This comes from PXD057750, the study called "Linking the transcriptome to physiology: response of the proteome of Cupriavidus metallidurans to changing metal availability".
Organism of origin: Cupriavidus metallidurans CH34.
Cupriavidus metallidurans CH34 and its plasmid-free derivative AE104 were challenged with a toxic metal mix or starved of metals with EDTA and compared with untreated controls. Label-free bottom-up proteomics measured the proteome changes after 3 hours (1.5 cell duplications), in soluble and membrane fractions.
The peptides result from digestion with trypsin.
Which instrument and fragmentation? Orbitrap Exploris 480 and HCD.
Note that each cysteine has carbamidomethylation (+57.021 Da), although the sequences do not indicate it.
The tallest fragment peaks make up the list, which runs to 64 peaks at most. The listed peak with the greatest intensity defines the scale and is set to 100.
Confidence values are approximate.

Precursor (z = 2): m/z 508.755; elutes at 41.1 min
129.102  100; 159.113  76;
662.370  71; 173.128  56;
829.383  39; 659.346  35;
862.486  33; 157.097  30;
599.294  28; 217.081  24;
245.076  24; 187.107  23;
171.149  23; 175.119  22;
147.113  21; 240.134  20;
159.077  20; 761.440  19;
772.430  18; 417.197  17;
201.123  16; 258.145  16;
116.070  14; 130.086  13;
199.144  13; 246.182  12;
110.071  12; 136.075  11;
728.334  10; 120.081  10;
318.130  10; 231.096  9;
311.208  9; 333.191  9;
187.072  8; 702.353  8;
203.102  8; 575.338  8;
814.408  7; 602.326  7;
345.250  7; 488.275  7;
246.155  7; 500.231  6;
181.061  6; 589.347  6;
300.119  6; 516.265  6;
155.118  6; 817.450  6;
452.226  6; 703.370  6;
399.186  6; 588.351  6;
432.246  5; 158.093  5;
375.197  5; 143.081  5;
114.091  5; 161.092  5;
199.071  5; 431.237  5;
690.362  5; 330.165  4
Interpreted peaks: y1-17 = 158.09 | y1 = 175.12 | a2 = 217.08 | b2 = 245.08 | y2 = 246.16 | a3 = 330.17 | y3 = 375.20 | y5 = 602.33 | y6 = 659.35 | y7 = 772.43
Peptide candidates:
#1 DELGNIEAR (prob. 0.99)
Mods: none
Molecular formula: C41H69N13O17
Theoretical neutral mass: 1015.4934 Da
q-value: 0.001
From protein: HAD-superfamily hydrolase, subfamily IA (Rmet_0110, Q1LS80)
Location: 59-67
Organism: Cupriavidus metallidurans
Residues whose order the peaks leave open: D1-E2, N5-I6